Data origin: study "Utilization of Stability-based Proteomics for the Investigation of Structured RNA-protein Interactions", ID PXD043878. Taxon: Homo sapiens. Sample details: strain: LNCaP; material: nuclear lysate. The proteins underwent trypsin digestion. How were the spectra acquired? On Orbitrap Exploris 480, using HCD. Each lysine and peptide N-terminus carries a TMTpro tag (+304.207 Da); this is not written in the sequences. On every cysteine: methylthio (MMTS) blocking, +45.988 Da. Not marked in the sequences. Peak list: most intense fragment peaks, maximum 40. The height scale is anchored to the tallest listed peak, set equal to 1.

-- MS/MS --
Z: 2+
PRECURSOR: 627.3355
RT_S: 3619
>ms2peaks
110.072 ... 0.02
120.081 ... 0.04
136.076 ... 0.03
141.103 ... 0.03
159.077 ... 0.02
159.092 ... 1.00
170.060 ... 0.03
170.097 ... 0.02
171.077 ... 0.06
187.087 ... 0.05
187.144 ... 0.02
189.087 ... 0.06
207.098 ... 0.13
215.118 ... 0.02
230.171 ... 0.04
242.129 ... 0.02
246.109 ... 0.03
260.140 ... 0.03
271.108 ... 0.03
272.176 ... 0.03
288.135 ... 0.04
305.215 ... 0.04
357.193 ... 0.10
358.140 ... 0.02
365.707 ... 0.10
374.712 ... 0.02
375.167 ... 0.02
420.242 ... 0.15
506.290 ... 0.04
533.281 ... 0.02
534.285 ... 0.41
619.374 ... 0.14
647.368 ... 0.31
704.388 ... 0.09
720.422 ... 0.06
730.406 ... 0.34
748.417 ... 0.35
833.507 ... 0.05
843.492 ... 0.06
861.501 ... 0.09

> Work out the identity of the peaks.
y2 207.098, b1 420.242, b2 534.285, b3 647.368, b4 748.417, b5 861.501, y2-H2O 189.087, y3-H2O 375.167, b4-H2O 730.406, b5-H2O 843.492, a2 506.290, a3 619.374, a4 720.422, a5 833.507, int WT-CO 260.140, int WT 288.135, W immonium 159.092, tag ion 305.215

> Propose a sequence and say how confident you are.
DNLTLWTS 0.99

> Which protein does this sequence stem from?
14-3-3 protein eta (YWHAH, Q04917), residues 228 to 235; number of other genes with the same peptide: 5.